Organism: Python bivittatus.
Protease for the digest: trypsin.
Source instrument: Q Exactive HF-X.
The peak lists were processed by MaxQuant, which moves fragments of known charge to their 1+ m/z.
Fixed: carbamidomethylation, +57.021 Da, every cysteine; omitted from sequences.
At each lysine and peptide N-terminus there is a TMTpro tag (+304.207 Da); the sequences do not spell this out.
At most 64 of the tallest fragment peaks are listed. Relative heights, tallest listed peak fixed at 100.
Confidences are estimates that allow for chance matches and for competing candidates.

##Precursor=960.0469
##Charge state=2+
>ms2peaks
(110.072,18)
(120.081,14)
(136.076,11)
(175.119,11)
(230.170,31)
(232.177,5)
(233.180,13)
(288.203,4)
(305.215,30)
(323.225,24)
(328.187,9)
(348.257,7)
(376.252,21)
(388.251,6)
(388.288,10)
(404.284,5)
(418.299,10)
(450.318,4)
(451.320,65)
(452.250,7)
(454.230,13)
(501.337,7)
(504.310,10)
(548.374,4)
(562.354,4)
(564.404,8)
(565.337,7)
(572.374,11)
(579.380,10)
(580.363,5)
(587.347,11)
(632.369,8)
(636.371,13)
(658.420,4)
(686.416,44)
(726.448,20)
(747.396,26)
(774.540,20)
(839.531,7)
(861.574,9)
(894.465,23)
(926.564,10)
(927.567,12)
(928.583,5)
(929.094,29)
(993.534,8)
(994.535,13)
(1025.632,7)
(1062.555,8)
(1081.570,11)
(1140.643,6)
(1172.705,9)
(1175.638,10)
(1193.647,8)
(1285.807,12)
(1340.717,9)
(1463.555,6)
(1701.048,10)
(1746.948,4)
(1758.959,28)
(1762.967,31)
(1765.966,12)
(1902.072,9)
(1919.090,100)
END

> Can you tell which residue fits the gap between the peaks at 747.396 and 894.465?
That is a gap of 147.069, so it matches phenylalanine (F) (residue mass 147.068).

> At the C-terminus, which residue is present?
K, lysine.

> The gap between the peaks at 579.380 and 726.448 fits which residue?
The difference is 147.068, which corresponds to phenylalanine (F), residue mass 147.068.

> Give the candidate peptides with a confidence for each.
AQQDFVSLFQK
Match confidence: 0.99

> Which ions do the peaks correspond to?
451.32 y1, 579.38 y2, 726.45 y3, 839.53 y4, 926.56 y5, 1025.63 y6, 1172.71 y7, 376.25 b1, 504.31 b2, 632.37 b3, 747.40 b4, 894.47 b5, 993.53 b6, 1193.65 b8, 1340.72 b9, 562.35 y2-NH3, 1062.56 b7-H2O, 1175.64 b8-H2O, 348.26 a1, 1919.09 prec, 120.08 immonium F, 305.22 intact tag, 927.57 y5 13C

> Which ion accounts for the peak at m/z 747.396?
Ion: b4. m/z: 747.396. Corresponds to the first 4 residues (AQQD), charge 1+.

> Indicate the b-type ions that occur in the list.
b1, b2, b3, b4, b5, b6, b8 and b9.

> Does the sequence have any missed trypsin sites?
Zero.

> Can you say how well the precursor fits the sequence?
The deviation from the calculated m/z of 960.0477 is -0.9 ppm.